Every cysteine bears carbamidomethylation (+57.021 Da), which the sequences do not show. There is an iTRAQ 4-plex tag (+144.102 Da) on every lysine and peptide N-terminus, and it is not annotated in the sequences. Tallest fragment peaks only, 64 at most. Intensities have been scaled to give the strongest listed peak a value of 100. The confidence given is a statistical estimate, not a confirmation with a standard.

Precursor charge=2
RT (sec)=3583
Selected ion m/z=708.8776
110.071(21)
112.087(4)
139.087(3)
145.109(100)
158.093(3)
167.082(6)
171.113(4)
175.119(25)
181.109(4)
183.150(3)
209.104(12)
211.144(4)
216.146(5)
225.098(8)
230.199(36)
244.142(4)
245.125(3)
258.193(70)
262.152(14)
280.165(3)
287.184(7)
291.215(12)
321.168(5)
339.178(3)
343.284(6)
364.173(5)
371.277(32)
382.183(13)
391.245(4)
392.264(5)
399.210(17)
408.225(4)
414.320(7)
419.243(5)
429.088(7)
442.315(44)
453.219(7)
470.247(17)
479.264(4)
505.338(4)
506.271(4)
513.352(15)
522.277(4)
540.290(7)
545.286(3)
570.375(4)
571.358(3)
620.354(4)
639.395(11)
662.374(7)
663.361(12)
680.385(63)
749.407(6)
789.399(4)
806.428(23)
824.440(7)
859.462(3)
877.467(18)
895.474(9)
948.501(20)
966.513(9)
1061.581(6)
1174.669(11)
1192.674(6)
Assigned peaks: y1 +R 175.119 | y2 +S 262.152 | y3 +H 399.210 | y4 +A 470.247 | y6 +PL 680.385 | b1 +L 258.193 | b2 +L 371.277 | b3 +A 442.315 | b4 +A 513.352 | b5 +G 570.375 | y1-NH3 158.093 | y2-H2O 244.142 | y2-NH3 245.125 | y3-NH3 382.183 | y4-NH3 453.219 | y6-H2O 662.374 | y6-NH3 663.361 | y7-H3PO4 749.407 | y8-H3PO4 806.428 | y9-H3PO4 877.467 | y10-H3PO4 948.501 | y11-H3PO4 1061.581 | b6-H3PO4 639.395 | a1 230.199 | a2 343.284 | a3 414.320 | int(AH-CO) 181.109 | int(PL-CO) 183.150 | int(AH) 209.104 | int(PL) 211.144 | int(HS) 225.098 | int(PLAH) 419.243 | int(PLAHS) 506.271 | Imm-H 110.071 | Imm-R-NH3 112.087 | cleaved tag 145.109
Shortlist:
1) LLAAGS(ph)PLAHSR 99%
Modified residues: phosphorylation on S6 | Chemical formula: C56[13C]3H102N18[15N]O19P | Bond coverage: 10 of 11 | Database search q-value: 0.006 | Source protein: Palmitoyltransferase ZDHHC14 (ZDHHC14, Q8IZN3) | Residues: 450-461 | Organism: Homo sapiens | Neutral mass: 1415.741 Da

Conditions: The specimen is from Homo sapiens. The sample: strain: HCT116; material: cells; extract: IMAC phosphopeptide enrichment; itraq mix: metastatic clone (116, 117) and non-metastatic parent clone (114, 115). The peptides result from digestion with trypsin. Spectra were acquired on LTQ Orbitrap Velos.